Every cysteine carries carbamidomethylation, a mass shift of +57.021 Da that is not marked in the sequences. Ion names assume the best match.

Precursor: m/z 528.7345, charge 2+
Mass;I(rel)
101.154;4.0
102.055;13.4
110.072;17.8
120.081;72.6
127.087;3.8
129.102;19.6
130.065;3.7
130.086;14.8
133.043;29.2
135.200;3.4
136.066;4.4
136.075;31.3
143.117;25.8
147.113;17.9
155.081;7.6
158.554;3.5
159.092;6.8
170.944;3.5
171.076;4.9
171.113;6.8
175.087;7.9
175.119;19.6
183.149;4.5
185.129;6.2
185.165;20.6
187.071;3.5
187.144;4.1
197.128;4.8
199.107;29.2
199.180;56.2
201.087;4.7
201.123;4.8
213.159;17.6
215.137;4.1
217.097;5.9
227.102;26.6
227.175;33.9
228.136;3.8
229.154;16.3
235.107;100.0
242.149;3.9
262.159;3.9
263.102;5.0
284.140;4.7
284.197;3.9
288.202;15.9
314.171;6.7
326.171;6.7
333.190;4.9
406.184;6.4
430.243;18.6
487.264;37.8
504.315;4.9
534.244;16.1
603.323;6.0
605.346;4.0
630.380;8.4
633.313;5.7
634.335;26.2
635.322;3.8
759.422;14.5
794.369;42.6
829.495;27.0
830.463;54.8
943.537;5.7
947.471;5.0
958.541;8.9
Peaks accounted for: 147.113 -> y1, 333.190 -> y2, 430.243 -> y3, 487.264 -> y4, 634.335 -> y5, 794.369 -> y6, 263.102 -> b2, 129.102 -> y1-H2O, 130.086 -> y1-NH3, 235.107 -> a2, 120.081 -> imm F, 133.043 -> imm C(cam), 159.092 -> imm W
Assignment: DFCFGPWK
Certainty: high
Runners-up: none in contention
Mods: only the fixed ones
Elemental formula: C51H65N11O12S
Mass error: +0.9 ppm
Intensity explained: 39%
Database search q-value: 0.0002
Species: Homo sapiens
Neutral mass: 1055.454 Da

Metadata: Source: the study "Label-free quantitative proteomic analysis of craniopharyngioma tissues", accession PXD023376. The material is from Homo sapiens. Sample details: material: tumor tissue; clinical group: adamantinomatous craniopharyngioma. Digestion protease: trypsin. For these measurements the instrument was Q Exactive Plus and fragmentation was done by HCD.